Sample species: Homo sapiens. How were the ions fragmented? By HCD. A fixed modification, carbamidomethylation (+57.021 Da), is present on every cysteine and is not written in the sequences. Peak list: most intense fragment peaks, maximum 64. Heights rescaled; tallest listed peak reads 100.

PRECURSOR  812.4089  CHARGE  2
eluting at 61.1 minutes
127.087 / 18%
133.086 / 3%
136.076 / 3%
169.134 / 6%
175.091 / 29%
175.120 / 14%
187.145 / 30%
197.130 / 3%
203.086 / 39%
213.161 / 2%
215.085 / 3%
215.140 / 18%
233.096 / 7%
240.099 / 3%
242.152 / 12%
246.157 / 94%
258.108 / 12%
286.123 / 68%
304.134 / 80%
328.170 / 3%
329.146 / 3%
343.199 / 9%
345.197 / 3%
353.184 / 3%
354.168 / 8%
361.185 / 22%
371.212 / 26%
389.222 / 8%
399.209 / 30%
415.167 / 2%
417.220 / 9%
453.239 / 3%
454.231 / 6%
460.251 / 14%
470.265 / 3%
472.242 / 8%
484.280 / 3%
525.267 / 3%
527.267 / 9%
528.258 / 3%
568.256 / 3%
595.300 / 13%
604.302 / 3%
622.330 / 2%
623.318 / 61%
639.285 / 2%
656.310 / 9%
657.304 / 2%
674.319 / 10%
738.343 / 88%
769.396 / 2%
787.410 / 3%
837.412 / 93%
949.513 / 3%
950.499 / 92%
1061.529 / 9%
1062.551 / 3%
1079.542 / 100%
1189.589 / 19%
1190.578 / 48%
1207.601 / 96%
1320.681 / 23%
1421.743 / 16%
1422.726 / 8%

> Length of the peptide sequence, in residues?
Residues: 14.

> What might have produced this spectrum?
AMTIQELVDYVN(deam)AR (very strong, 99%)

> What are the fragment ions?
  175.120 y1
  246.157 y2
  361.185 y3
  460.251 y4
  623.318 y5
  738.343 y6
  837.412 y7
  950.499 y8
  1079.542 y9
  1207.601 y10
  604.302 y10++
  1320.681 y11
  1421.743 y12
  203.086 b2
  304.134 b3
  417.220 b4
  674.319 b6
  787.410 b7
  1061.529 y9-H2O
  1189.589 y10-H2O
  1190.578 y10-NH3
  595.300 y10-H2O++
  286.123 b3-H2O
  399.209 b4-H2O
  527.267 b5-H2O
  528.258 b5-NH3
  656.310 b6-H2O
  769.396 b7-H2O
  175.091 a2
  389.222 a4
  187.145 internal-TI-CO
  197.130 internal-TI-H2O
  213.161 internal-LV
  215.085 internal-MT-H2O
  215.140 internal-TI
  233.096 internal-MT
  240.099 internal-QE-H2O
  242.152 internal-IQ
  258.108 internal-QE
  343.199 internal-TIQ
  470.265 internal-QELV
  472.242 internal-TIQE
  484.280 internal-IQEL
  136.076 immonium Y

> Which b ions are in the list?
b2, b3, b4, b6 and b7.

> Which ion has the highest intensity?
m/z 1079.542 is due to y9, that is, the last 9 residues (ELVDYVNAR), charge 1+.

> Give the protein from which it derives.
Tyrosine-protein phosphatase non-receptor type 9 (PTPN9, P43378), residues 285 to 298.